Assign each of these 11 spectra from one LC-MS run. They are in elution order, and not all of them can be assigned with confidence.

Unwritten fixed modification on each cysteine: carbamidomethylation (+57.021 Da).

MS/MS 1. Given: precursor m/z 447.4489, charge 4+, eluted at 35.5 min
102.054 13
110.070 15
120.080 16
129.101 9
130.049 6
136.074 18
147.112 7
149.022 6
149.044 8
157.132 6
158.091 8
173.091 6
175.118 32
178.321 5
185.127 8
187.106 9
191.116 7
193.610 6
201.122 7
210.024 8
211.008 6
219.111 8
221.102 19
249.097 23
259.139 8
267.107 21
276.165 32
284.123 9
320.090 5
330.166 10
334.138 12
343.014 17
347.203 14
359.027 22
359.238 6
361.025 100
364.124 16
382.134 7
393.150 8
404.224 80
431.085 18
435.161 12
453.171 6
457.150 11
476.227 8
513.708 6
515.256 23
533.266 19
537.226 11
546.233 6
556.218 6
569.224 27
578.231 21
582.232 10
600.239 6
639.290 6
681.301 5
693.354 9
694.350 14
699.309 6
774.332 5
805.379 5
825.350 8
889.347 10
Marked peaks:
y1	175.118
y2	276.165
y3	347.203
y4	404.224
y5	533.266
b2	267.107
b3	382.134
b4	453.171
b5	600.239
b6	699.309
b10 2+	578.231
y1-NH3	158.091
y2-NH3	259.139
y4-H2O 2+	193.610
y5-H2O	515.256
b2-H2O	249.097
b3-H2O	364.124
b4-H2O	435.161
b5-H2O	582.232
b6-H2O	681.301
b10-H2O 2+	569.224
a1	102.054
int AT	173.091
int AF-CO	191.116
int AF	219.111
int M(+15.99)GD	320.090
int DAF	334.138
int HM(+15.99)GD	457.150
Imm-H	110.070
Imm-F	120.080
Proposed peptide: EHDAFVHM(+15.99)GDVEGATR
Est. probability: 98%

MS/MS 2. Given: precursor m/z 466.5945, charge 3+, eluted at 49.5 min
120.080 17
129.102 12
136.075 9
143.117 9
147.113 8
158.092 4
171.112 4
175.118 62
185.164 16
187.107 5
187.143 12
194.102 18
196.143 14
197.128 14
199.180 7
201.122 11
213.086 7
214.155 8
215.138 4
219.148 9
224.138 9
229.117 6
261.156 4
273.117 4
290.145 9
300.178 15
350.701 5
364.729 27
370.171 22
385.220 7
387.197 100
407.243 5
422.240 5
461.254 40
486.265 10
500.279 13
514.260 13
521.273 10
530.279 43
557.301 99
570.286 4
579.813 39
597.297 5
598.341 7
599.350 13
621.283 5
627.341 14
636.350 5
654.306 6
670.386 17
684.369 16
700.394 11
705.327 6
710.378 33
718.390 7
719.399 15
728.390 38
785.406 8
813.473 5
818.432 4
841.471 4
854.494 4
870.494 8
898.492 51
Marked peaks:
y1	175.118
y2	290.145
y3	387.197
y3 2+	194.102
y4	500.279
y5	557.301
y6	670.386
b2	229.117
b3	385.220
b4	514.260
b5	627.341
b6	728.390
b7	841.471
b8	898.492
y1-NH3	158.092
y2-NH3	273.117
y3-NH3	370.171
b6-H2O	710.378
a2	201.122
a4	486.265
a5	599.350
a6	700.394
int IG-CO	143.117
int IG	171.112
int LT-CO	187.143
int LT-H2O	197.128
int PD	213.086
int LT	215.138
Proposed peptide: LDRELTIGIPDR
Est. probability: 50%
Alternatives: LDREITIGIPDR (50%)

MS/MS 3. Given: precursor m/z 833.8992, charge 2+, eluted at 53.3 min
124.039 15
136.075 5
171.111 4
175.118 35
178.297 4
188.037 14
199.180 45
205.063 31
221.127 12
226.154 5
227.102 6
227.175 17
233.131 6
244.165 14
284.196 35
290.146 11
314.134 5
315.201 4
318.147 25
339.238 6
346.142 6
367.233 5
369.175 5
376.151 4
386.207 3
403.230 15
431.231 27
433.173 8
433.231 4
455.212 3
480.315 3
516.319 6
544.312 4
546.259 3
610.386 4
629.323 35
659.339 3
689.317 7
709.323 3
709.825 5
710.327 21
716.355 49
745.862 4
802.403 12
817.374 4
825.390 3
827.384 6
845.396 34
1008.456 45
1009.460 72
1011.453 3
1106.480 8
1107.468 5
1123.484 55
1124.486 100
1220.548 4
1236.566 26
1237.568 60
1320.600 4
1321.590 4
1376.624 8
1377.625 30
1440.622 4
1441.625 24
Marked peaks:
y1	175.118
y2	290.146
y3	403.230
y5	629.323
y6	716.355
y7	845.396
y8	1008.456
y9	1123.484
y10	1236.566
y12	1440.622
b2	227.175
b3	284.196
b4	431.231
b5	544.312
b6	659.339
y3-NH3	386.207
y7-H2O	827.384
y12-CH4SO	1376.624
b4-CH4SO	367.233
b5-CH4SO	480.315
a2	199.180
a5	516.319
prec-NH3 2+	825.390
int LG	171.111
int GM(+15.99)	205.063
int PE	227.102
int ESP	314.134
int LGM(+15.99)	318.147
int M(+15.99)ID	376.151
int GM(+15.99)ID	433.173
int PEID	455.212
Imm-Y	136.075
Proposed peptide: LLGM(+15.99)IDYESPEIDR
Est. probability: 99%

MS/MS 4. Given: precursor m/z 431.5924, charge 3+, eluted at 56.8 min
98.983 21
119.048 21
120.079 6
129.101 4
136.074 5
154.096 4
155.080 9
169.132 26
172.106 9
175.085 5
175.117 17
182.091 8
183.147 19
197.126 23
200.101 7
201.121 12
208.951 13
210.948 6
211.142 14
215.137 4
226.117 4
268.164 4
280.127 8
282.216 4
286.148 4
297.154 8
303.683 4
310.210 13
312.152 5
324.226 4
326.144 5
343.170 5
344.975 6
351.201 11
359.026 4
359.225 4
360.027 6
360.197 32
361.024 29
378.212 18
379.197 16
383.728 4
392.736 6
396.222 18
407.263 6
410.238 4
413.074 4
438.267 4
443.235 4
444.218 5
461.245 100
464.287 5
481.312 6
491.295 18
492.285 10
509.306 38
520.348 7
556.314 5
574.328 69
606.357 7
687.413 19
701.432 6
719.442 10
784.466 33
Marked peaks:
y1	175.117
y3	360.197
y4	461.245
y5	574.328
y6	687.413
y7	784.466
y7 2+	392.736
b2	200.101
b3	297.154
b4	396.222
b5	509.306
b6	606.357
b7	719.442
y2-NH3	286.148
y3-NH3	343.170
y4-H2O	443.235
y4-NH3	444.218
y5-H2O	556.314
y7-H2O 2+	383.728
b2-H2O	182.091
b3-NH3	280.127
b4-H2O	378.212
b4-NH3	379.197
b5-H2O	491.295
b5-NH3	492.285
b7-H2O	701.432
a2	172.106
a5	481.312
int PV-CO	169.132
int IP-CO	183.147
int PV	197.126
int IP	211.142
int IT	215.137
int APV	268.164
int PVI	310.210
int IPL	324.226
int PVIP	407.263
int PVIPL	520.348
Proposed peptide: QAPVIPLITGQR
Est. probability: 99%

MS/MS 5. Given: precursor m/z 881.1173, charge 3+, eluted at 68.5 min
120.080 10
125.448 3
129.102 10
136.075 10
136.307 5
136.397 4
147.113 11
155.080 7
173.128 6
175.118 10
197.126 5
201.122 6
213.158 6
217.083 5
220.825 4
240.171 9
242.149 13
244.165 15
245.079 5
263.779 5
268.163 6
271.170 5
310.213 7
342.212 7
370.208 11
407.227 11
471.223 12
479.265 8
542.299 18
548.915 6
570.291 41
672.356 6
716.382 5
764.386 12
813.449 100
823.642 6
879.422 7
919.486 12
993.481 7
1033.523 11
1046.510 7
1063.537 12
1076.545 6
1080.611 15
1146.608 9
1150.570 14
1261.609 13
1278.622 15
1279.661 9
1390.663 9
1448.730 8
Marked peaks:
y1	147.113
y2	244.165
y7	813.449
y7 2+	407.227
y10	1080.611
b9	919.486
b10	1033.523
b11	1146.608
b13	1390.663
b21 2+	1076.545
y1-H2O	129.102
int PGI	268.163
int PPEF	471.223
int PPEFV	570.291
Imm-F	120.080
Proposed peptide: KIGSETFGVNIEDNGPGIPPEFVPK
Est. probability: 90%

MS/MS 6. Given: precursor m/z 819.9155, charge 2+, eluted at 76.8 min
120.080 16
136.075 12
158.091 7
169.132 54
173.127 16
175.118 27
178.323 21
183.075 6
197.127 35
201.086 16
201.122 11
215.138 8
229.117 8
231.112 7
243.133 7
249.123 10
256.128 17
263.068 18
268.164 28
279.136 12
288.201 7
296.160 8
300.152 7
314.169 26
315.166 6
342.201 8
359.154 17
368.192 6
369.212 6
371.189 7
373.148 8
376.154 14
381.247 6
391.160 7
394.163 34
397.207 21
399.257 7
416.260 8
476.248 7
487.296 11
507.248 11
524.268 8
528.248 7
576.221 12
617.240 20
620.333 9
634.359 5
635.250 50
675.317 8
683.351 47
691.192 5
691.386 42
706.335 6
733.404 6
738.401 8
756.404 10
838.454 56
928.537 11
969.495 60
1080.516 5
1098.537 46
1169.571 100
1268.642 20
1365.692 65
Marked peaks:
y1	175.118
y2	288.201
y4	416.260
y5	487.296
y6	634.359
y7	691.386
y8	838.454
y9	969.495
y10	1098.537
y11	1169.571
y12	1268.642
y13	1365.692
y13 2+	683.351
b4	371.189
y1-NH3	158.091
y10-H2O	1080.516
b3-H2O	256.128
int VP-CO	169.132
int AE-H2O	183.075
int VP	197.127
int AE	201.086
int PVA	268.164
int VAE	300.152
int PVAE	397.207
int PVAEM	528.248
int PVAEMF	675.317
Imm-F	120.080
Proposed peptide: SSVPVAEMFGFAGAIR
Est. probability: 99%

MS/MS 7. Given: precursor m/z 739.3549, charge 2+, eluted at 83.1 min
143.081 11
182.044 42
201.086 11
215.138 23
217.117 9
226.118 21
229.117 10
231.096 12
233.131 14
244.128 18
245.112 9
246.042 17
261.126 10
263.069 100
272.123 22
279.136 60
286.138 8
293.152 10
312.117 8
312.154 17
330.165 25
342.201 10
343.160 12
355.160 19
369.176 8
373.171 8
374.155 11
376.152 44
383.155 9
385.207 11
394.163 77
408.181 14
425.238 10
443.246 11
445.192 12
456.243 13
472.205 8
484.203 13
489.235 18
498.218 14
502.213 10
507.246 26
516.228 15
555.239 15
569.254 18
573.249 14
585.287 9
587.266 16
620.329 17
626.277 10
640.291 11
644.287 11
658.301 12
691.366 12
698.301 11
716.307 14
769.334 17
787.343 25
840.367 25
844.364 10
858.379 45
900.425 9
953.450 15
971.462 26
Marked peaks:
y2	279.136
y3	408.181
b2	143.081
b3	244.128
b4	373.171
b5	502.213
b6	573.249
b7	644.287
b9	844.364
y2-CH4SO	215.138
y2-H2O	261.126
b3-H2O	226.118
b4-H2O	355.160
b5-H2O	484.203
b6-H2O	555.239
b7-H2O	626.277
Proposed peptide: AATEEAAEALIEM(+15.99)L
Est. probability: 99%

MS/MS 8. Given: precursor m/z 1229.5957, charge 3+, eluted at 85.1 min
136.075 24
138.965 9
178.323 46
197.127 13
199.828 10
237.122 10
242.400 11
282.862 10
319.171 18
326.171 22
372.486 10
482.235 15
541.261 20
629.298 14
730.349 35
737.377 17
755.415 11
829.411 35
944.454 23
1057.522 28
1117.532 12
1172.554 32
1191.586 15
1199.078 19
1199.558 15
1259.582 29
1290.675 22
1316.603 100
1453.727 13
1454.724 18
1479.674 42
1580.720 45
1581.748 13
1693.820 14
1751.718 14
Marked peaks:
y3	319.171
y4	482.235
y5	629.298
y6	730.349
y7	829.411
y8	944.454
y9	1057.522
y10	1172.554
y11	1259.582
y12	1316.603
y13	1479.674
y14	1580.720
y15	1693.820
y21 2+	1117.532
y22 2+	1199.078
b12	1191.586
b13	1290.675
b14	1453.727
int PV	197.127
int PVE	326.171
int PVESGA	541.261
Imm-Y	136.075
b14 isotope	1454.724
Proposed peptide: ISYQGTGSGLNIVYPVESGALTYGSDLDVTFYGSR
Est. probability: 90%

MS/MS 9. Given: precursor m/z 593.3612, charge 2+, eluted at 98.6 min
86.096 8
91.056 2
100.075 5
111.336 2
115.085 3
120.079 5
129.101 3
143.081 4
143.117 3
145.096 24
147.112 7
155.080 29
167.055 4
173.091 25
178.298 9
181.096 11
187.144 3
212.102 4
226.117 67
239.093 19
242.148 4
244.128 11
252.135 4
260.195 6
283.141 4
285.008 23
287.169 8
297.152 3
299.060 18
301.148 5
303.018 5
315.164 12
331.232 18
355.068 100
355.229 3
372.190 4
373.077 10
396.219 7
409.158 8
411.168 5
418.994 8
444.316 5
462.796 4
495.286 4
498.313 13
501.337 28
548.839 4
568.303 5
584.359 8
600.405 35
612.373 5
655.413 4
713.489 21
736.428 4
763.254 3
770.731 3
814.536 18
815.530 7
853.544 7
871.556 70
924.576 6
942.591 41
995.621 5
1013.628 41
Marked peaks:
y1	147.112
y2	260.195
y3	331.232
y4	444.316
y5	501.337
y6	600.405
y7	713.489
y8	814.536
y9	871.556
y10	942.591
y11	1013.628
b2	173.091
b3	244.128
b4	315.164
b5	372.190
y1-H2O	129.101
y9-H2O	853.544
y10-H2O	924.576
y10-H2O 2+	462.796
y11-H2O	995.621
y11-H2O 2+	498.313
y12-H2O 2+	548.839
b2-H2O	155.080
b3-H2O	226.117
b4-H2O	297.152
b7-H2O	568.303
a2	145.096
a4	287.169
prec-H2O 2+	584.359
int AA-CO	115.085
int AA	143.081
int GIA	242.148
int TAAG	301.148
int GIAL	355.229
Imm-L/I	86.096
Proposed peptide: ATAAGTIVGIALK
Est. probability: 99%

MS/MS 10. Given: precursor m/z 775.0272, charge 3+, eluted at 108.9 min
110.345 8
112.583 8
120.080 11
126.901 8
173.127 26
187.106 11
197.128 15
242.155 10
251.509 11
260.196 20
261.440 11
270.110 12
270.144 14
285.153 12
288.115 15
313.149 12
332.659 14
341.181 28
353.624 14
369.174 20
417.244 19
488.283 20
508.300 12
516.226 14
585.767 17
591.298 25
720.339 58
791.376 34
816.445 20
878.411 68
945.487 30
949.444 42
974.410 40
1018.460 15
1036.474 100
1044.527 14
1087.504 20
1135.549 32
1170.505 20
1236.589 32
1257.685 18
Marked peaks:
y2	260.196
y5	591.298
y6	720.339
y7	791.376
y8	878.411
y9	949.444
y10	1036.474
y11	1135.549
y12	1236.589
b3	288.115
b5	516.226
b10	974.410
b11	1087.504
y10-H2O	1018.460
b3-H2O	270.110
b4-H2O	369.174
b12-H2O	1170.505
int VS	187.106
Proposed peptide: EGTVEDGSAQITVSASAESDEIK
Est. probability: 99%

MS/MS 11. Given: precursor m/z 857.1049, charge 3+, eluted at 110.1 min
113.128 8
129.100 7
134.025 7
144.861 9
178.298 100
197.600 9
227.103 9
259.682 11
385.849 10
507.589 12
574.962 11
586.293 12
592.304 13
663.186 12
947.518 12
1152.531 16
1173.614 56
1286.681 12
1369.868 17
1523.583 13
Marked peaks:
y5	592.304
y8	947.518
y10	1173.614
y11	1286.681
b11-H2O	1152.531
Proposed peptide: M(+15.99)APVDPDLIDSILPELIESMINK
Est. probability: 60%

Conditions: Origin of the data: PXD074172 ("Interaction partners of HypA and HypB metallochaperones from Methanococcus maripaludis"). Material from Methanococcus maripaludis was analysed. Experimental condition: material: Strep-Tactin affinity-purified protein complexes. The proteins were cleaved with trypsin. Which instrument? Orbitrap Fusion Lumos.